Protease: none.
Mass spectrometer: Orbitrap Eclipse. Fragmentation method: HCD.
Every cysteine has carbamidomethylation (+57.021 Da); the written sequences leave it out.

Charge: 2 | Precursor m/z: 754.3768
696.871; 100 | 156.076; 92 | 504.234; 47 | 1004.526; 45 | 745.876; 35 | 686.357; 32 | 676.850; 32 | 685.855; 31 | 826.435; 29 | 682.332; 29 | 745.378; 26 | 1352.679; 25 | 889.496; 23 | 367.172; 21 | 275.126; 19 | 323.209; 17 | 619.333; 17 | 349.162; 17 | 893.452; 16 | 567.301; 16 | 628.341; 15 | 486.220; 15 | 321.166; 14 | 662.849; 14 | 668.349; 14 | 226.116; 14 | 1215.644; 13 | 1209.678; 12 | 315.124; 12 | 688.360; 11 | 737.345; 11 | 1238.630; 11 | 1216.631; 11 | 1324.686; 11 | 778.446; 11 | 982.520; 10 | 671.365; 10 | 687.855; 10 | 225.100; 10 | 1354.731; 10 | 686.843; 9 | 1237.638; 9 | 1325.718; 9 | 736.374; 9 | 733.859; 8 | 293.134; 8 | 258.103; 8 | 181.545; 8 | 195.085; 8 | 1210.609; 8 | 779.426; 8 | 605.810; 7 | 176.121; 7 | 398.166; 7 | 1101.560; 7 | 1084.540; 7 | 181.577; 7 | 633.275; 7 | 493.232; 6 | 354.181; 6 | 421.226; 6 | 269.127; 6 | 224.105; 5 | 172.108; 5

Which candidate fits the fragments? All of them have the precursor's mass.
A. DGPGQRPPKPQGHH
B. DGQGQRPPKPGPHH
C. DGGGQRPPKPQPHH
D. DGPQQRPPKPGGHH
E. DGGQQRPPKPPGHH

Choose D, DGPQQRPPKPGGHH. Matched b and y fragment ions: 8 for A, 7 for B, 8 for C, 15 for D and 7 for E.

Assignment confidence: 99%
Fragment ions: 156.076 -> y1, 226.116 -> int PQ, 275.126 -> y2-H2O, 293.134 -> y2, 323.209 -> int PPK, 349.162 -> int PGGH, 398.166 -> b4, 504.234 -> y5, 668.349 -> y12++, 676.850 -> b13++, 682.332 -> b6, 688.360 -> y13-NH3++, 696.871 -> y13++, 745.378 -> prec-H2O++, 745.876 -> prec-NH3++, 826.435 -> y8, 982.520 -> y9, 1004.526 -> b9, 1084.540 -> b10-NH3, 1101.560 -> b10, 1215.644 -> b12, 1238.630 -> y11, 1324.686 -> a13, 1352.679 -> b13